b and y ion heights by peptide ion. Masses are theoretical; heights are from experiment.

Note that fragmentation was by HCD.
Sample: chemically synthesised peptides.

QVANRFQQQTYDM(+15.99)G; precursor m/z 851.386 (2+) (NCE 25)
	223.075; 60 (y2)
	228.134; 18 (b2)
	338.102; 100 (y3)
	501.165; 53 (y4)
	569.315; 12 (b5)
	601.307; 16 (b10++)
	602.213; 50 (y5)
	716.384; 12 (b6)
	730.271; 26 (y6)
	740.352; 48 (b12++)
	813.870; 23 (b13++)
	844.442; 58 (b7)
	858.330; 18 (y7)
	972.501; 51 (b8)
	1100.560; 67 (b9)
	1133.457; 8 (y9)
	1201.607; 53 (b10)
	1364.671; 60 (b11)
	1403.601; 13 (y11)
	1474.638; 24 (y12)
	1479.698; 21 (b12)

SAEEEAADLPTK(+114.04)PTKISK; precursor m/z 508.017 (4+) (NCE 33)
	147.113; 8 (y1)
	159.076; 11 (b2)
	234.145; 14 (y2)
	288.119; 6 (b3)
	337.216; 1 (y6++)
	347.229; 5 (y3)
	371.892; 19 (y9+++)
	409.587; 1 (y10+++)
	417.162; 6 (b4)
	458.285; 6 (y7++)
	508.809; 11 (y8++)
	546.204; 10 (b5)
	557.335; 100 (y9++)
	576.372; 1 (y5)
	613.877; 9 (y10++)
	617.241; 11 (b6)
	628.318; 1 (b17+++)
	671.390; 6 (y11++)
	673.424; 25 (y6)
	688.278; 4 (b7)
	706.909; 5 (y12++)
	742.428; 3 (y13++)
	803.305; 7 (b8)
	915.562; 4 (y7)
	1016.610; 3 (y8)
	1113.663; 5 (y9)

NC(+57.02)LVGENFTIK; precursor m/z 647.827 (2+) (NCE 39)
	147.113; 19 (y1)
	260.197; 14 (y2)
	275.081; 100 (b2)
	361.245; 24 (y3)
	388.165; 45 (b3)
	508.313; 12 (y4)
	622.356; 12 (y5)
	751.398; 5 (y6)
	808.420; 43 (y7)
	907.488; 29 (y8)
	1020.572; 8 (y9)

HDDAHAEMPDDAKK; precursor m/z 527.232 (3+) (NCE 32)
	147.113; 18 (y1)
	253.093; 6 (b2)
	275.208; 5 (y2)
	288.612; 63 (b5++)
	324.130; 36 (b6++)
	337.179; 12 (y6++)
	346.245; 15 (y3)
	368.120; 13 (b3)
	388.652; 100 (b7++)
	402.700; 3 (y7++)
	439.157; 18 (b4)
	454.172; 28 (b8++)
	461.272; 9 (y4)
	560.212; 5 (b10++)
	571.269; 4 (y10++)
	576.216; 15 (b5)
	576.299; 3 (y5)
	606.788; 7 (y11++)
	617.725; 26 (b11++)
	647.253; 5 (b6)
	653.244; 6 (b12++)
	664.301; 3 (y12++)
	673.352; 50 (y6)
	721.814; 9 (y13++)
	776.296; 13 (b7)
	804.392; 17 (y7)
	907.336; 19 (b8)
	933.435; 12 (y8)
	1004.472; 12 (y9)
	1234.443; 3 (b11)
	1305.480; 4 (b12)

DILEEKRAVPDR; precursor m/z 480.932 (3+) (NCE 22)
	175.119; 4 (y1)
	229.118; 14 (b2)
	342.202; 3 (b3)
	357.206; 1 (y6++)
	387.199; 4 (y3)
	421.254; 10 (y7++)
	471.245; 1 (b4)
	485.775; 8 (y8++)
	486.267; 3 (y4)
	527.798; 2 (b9++)
	550.296; 29 (y9++)
	606.838; 100 (y10++)
	633.838; 4 (b11++)

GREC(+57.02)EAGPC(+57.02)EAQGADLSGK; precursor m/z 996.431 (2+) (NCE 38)
	147.113; 22 (y1)
	204.134; 56 (y2)
	214.130; 6 (b2)
	291.166; 100 (y3)
	343.172; 7 (b3)
	404.250; 48 (y4)
	503.203; 9 (b4)
	509.197; 8 (b9++)
	519.277; 26 (y5)
	573.719; 12 (b10++)
	590.314; 10 (y6)
	609.237; 9 (b11++)
	632.246; 35 (b5)
	647.336; 33 (y7)
	673.267; 4 (b12++)
	701.777; 12 (b13++)
	703.283; 36 (b6)
	760.304; 48 (b7)
	775.394; 5 (y8)
	794.809; 3 (b15++)
	846.432; 12 (y9)
	857.357; 6 (b8)
	975.474; 4 (y10)
	1017.388; 18 (b9)
	1146.430; 47 (b10)
	1217.467; 26 (b11)
	1232.558; 4 (y12)
	1289.579; 6 (y13)
	1345.526; 19 (b12)
	1360.616; 1 (y14)
	1402.547; 8 (b13)
	1473.585; 6 (b14)
	1588.611; 32 (b15)
	1701.696; 2 (b16)

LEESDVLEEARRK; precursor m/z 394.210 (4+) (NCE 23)
	243.134; 10 (b2)
	265.680; 4 (y4++)
	301.179; 6 (y7+++)
	330.201; 6 (y5++)
	334.201; 2 (y8+++)
	372.177; 5 (b3)
	394.722; 76 (y6++)
	451.264; 100 (y7++)
	459.209; 2 (b4)
	500.799; 11 (y8++)
	558.312; 2 (y9++)
	574.235; 17 (b5)
	601.828; 2 (y10++)
	673.304; 3 (b6)

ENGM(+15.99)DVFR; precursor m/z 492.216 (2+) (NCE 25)
	175.119; 33 (y1)
	244.093; 9 (b2)
	301.114; 1 (b3)
	322.187; 100 (y2)
	342.163; 8 (y5++)
	370.673; 20 (y6++)
	421.256; 32 (y3)
	427.695; 8 (y7++)
	536.283; 78 (y4)
	683.318; 14 (y5)
	740.340; 55 (y6)
	854.383; 5 (y7)

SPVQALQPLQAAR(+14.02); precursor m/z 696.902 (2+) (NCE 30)
	185.092; 23 (b2)
	189.135; 5 (y1)
	284.160; 14 (b3)
	331.209; 5 (y3)
	412.219; 19 (b4)
	483.256; 32 (b5)
	596.340; 16 (b6)
	653.385; 3 (y12++)
	669.404; 100 (y6)
	724.399; 12 (b7)
	797.463; 55 (y7)
	910.547; 48 (y8)
	981.584; 71 (y9)
	1109.643; 48 (y10)
	1208.711; 16 (y11)

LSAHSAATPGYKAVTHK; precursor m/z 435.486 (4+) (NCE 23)
	147.113; 5 (y1)
	201.123; 4 (b2)
	334.191; 5 (y9+++)
	370.190; 1 (b8++)
	409.219; 3 (b4)
	452.256; 2 (y8++)
	489.928; 12 (y14+++)
	500.782; 21 (y9++)
	513.607; 20 (y15+++)
	542.618; 100 (y16+++)
	551.306; 3 (y10++)
	555.325; 3 (y5)
	586.825; 5 (y11++)
	622.343; 4 (y12++)
	638.326; 4 (b7)
	665.859; 10 (y13++)
	739.373; 1 (b8)

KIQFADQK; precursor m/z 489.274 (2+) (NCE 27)
	147.113; 74 (y1)
	242.186; 11 (b2)
	275.171; 47 (y2)
	370.245; 11 (b3)
	461.235; 79 (y4)
	608.304; 47 (y5)
	703.377; 100 (b6)
	736.362; 74 (y6)
	831.436; 11 (b7)
	849.446; 82 (y7)

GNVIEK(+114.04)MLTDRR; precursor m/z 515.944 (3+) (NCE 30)
	166.114; 2 (y2++)
	172.072; 28 (b2)
	175.119; 3 (y1)
	271.140; 9 (b3)
	331.220; 10 (y2)
	396.213; 3 (y6++)
	517.282; 10 (y7++)
	581.803; 57 (y8++)
	638.346; 100 (y9++)
	687.880; 43 (y10++)